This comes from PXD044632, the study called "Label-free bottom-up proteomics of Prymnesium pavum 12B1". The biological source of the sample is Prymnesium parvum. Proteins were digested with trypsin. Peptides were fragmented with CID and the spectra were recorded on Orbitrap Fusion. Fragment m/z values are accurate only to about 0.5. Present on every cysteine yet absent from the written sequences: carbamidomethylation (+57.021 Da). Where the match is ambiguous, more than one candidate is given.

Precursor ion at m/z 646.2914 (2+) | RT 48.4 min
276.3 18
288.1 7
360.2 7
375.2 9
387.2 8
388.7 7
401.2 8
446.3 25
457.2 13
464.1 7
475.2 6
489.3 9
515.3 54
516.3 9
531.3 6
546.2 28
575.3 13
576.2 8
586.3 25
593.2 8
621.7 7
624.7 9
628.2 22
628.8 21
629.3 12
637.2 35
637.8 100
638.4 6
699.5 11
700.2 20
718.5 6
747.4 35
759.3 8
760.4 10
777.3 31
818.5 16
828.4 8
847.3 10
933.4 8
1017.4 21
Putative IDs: {"SNDM[Oxidation]ELAPEAAK": 0.90}
Modifications: oxidation on M4; Molecular formula: C52H86N14O22S; Theoretical neutral mass: 1290.5762 Da; Intensity explained: 47%; Cleavages seen: 4 of 11; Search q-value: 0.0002; Protein match: Pyruvate phosphate dikinase AMP/ATP-binding domain-containing protein (AB1Y20_016563, A0AB34IA73); Position in protein: 791-802; Organism: Prymnesium parvum
Annotation:
- y4-NH3+, 401.2
- b4-H2O+, 446.3
- b4+, 464.1
- y5+, 515.3
- y5+ iso1, 516.3
- b5-H2O+, 575.3
- y6+, 586.3
- b5+, 593.2
- precursor-H2O++, 637.8
- y7+, 699.5
- b7-H2O+, 759.3
- b7-NH3+, 760.4
- b7+, 777.3
- y8+, 828.4